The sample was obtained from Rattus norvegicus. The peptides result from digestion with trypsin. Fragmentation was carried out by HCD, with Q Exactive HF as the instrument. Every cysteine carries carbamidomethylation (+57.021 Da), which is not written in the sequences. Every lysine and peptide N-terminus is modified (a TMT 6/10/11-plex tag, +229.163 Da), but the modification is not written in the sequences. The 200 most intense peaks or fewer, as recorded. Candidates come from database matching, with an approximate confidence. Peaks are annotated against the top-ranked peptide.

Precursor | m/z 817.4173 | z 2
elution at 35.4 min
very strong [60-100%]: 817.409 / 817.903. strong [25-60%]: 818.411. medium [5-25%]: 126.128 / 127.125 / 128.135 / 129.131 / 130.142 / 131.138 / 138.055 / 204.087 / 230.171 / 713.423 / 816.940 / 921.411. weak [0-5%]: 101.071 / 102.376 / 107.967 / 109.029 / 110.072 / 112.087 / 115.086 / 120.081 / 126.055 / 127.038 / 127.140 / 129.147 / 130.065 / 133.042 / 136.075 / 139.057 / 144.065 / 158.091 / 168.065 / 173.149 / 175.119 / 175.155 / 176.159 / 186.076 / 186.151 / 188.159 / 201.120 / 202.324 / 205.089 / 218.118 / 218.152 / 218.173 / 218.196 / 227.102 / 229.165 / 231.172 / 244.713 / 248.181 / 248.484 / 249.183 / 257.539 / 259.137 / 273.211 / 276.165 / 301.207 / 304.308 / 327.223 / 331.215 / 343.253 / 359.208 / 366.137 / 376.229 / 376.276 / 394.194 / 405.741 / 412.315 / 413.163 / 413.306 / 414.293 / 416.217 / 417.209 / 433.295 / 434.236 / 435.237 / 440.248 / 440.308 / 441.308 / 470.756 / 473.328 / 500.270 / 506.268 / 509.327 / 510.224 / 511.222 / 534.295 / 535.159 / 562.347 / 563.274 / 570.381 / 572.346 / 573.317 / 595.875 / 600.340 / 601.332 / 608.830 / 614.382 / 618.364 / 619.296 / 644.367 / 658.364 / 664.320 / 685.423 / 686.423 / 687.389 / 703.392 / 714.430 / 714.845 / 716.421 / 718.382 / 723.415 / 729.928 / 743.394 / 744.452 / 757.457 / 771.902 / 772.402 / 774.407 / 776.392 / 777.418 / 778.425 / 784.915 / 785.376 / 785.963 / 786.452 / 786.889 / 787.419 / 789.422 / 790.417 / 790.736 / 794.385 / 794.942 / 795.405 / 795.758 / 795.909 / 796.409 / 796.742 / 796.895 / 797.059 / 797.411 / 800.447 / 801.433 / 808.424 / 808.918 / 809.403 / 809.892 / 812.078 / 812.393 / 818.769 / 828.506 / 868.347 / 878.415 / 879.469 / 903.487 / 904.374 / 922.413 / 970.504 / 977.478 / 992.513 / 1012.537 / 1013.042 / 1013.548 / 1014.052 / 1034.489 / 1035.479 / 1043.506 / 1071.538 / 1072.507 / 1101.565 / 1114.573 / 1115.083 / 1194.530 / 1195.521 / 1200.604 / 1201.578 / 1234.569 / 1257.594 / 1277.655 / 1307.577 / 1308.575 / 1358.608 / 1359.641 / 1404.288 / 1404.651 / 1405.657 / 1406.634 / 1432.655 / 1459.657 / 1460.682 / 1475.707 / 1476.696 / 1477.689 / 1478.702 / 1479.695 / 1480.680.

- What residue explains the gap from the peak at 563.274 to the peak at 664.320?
  The spacing of 101.046 matches threonine (T), whose residue mass is 101.048.

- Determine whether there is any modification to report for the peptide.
  Modifications to report: none.

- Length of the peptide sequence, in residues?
  Length: 12 residues.

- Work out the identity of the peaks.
  175.12 (y1); 276.17 (y2); 434.24 (y4); 563.27 (y5); 664.32 (y6); 921.41 (y8); 1034.49 (y9); 1194.53 (y10); 327.22 (b1); 440.31 (b2); 600.34 (b3); 713.42 (b4); 970.50 (b6); 1071.54 (b7); 1200.60 (b8); 158.09 (y1-NH3); 259.14 (y2-NH3); 359.21 (y3-H2O); 417.21 (y4-NH3); 904.37 (y8-NH3); 412.32 (a2); 572.35 (a3); 808.42 (precursor-H2O^2); 112.09 (imm R-NH3); 133.04 (imm C(cam)); 230.17 (whole tag); 126.13 (tag reporter); 127.13 (tag reporter); 128.14 (tag reporter); 129.13 (tag reporter); 130.14 (tag reporter); 131.14 (tag reporter); 231.17 (whole tag M+1); 435.24 (y4 M+1); 441.31 (b2 M+1); 714.43 (b4 M+1); 922.41 (y8 M+1)

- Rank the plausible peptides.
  {"PICLPCTEGTTR": "high"}

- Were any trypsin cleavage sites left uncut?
  None present.

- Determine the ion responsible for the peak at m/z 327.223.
  m/z 327.223 is b1: the first residue (P), charge 1+.

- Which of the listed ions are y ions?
  y1, y2, y4, y5, y6, y8, y9 and y10.

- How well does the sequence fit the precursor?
  Calculated m/z 817.4156 implies an error of +2.1 ppm.